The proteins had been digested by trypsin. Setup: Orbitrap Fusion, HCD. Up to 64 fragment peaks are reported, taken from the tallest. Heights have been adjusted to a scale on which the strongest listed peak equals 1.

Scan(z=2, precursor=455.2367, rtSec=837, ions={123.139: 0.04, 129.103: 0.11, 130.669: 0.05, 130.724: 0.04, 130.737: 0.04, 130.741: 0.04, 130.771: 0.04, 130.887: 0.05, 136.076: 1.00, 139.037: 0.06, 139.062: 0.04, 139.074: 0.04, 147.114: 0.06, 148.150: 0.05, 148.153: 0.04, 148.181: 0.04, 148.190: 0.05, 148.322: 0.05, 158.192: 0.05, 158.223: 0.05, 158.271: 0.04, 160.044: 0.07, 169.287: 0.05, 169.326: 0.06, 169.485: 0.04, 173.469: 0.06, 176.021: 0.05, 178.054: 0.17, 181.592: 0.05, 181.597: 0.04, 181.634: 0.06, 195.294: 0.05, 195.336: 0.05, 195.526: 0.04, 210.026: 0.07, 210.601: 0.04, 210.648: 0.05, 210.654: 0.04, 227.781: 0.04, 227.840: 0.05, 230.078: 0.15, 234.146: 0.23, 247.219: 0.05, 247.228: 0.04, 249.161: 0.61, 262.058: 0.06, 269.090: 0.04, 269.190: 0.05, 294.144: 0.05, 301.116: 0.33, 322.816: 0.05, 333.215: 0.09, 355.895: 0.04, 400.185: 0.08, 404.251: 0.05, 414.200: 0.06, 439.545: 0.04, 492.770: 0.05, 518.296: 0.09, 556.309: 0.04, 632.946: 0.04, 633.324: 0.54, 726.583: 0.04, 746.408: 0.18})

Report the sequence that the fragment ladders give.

For precursor m/z 455.2367 and charge 2+: neutral mass 908.459 Da.

y ladder (C-terminus first), start = water + proton (19.018):
y1 147.114: +128.096 = K
y2 234.146: +87.032 = S
y3 333.215: +99.069 = V
y4 404.251: +71.036 = A
y5 518.296: +114.045 = N
y6 633.324: +115.028 = D
y7 746.408: +113.084 = L/I
Remaining mass between the last y ion and MH+: 163.06 = Y

The match is the peptide YIDNAVSK. Its calculated mass is 908.460 Da. The masses do not tell L from I, so that choice is not read from the ladders.

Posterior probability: 0.99
Peak labels: 129.103 = y1-H2O, 136.076 = Y immonium, 147.114 = y1, 230.078 = internal DN, 234.146 = y2, 249.161 = a2, 301.116 = internal DNA, 333.215 = y3, 400.185 = internal DNAV, 404.251 = y4, 414.200 = internal IDNA, 518.296 = y5, 633.324 = y6, 746.408 = y7